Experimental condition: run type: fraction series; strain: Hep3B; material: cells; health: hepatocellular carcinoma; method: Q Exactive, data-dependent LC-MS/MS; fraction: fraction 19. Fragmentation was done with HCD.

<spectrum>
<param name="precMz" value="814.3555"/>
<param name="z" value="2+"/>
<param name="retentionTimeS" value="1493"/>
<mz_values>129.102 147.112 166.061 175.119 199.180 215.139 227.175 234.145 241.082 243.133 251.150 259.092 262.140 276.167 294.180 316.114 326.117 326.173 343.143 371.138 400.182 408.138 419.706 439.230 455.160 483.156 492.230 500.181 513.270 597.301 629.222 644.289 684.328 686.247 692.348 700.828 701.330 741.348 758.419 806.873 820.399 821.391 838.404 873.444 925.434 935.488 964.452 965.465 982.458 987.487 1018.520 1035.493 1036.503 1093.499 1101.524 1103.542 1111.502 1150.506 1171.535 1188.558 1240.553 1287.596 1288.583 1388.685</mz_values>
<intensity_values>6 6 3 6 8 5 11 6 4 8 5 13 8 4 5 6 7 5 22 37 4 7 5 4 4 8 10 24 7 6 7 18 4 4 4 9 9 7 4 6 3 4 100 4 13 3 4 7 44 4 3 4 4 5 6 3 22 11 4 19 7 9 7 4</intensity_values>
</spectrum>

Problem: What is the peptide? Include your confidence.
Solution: C(+57.02)NLEEGSPGSGTYTR, near certain

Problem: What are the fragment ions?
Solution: 175.119: y1+; 215.139: internal LE-CO; 241.082: internal EE-H2O; 243.133: internal LE; 259.092: internal EE; 276.167: y2+; 316.114: internal EEG; 371.138: b3-NH3+; 400.182: internal PGSGT; 419.706: y8++; 439.230: y3+; 500.181: b4-NH3+; 597.301: y5+; 629.222: b5-NH3+; 684.328: y6+; 686.247: b6-NH3+; 741.348: y7+; 820.399: y8-H2O+; 838.404: y8+; 925.434: y9+; 964.452: y10-H2O+; 982.458: y10+; 1093.499: y11-H2O+; 1111.502: y11+; 1240.553: y12+
Further peaks fit a co-eluting peptide: LILHDDEVTVTEDK (2+), giving 147.112: y1+; 227.175: b2+; 262.140: y2+; 492.230: y4+; 692.348: y6+; 935.488: b8+; 1150.506: y10+